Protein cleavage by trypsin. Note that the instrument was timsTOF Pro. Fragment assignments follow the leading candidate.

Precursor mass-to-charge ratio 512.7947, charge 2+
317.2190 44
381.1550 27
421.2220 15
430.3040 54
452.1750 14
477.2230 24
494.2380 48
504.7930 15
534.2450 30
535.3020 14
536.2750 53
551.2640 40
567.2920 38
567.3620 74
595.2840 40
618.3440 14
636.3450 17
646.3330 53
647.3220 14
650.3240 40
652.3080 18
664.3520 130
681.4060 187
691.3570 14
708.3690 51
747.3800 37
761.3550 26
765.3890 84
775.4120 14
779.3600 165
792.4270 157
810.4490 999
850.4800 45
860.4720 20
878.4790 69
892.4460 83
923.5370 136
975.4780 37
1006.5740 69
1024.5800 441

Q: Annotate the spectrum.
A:
mz,ion
317.22,y(3)
430.30,y(4)
567.36,y(5)
681.41,y(6)
810.45,y(7)
923.54,y(8)
595.28,b(5)
708.37,b(6)
765.39,b(7)
878.48,b(8)
747.38,b(7)-H2O
860.47,b(8)-H2O
567.29,a(5)
850.48,a(8)
1024.58,prec
381.16,int ENH
494.24,int IENH

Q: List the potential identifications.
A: TIENHLGIK - 99%

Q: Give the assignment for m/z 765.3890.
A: m/z 765.3890 is due to b(7), that is, the first 7 residues (TIENHLG), charge 1+.

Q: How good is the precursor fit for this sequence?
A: m/z (calc) = 512.7929; error = +3.5 ppm.

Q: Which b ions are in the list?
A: b5, b6, b7 and b8.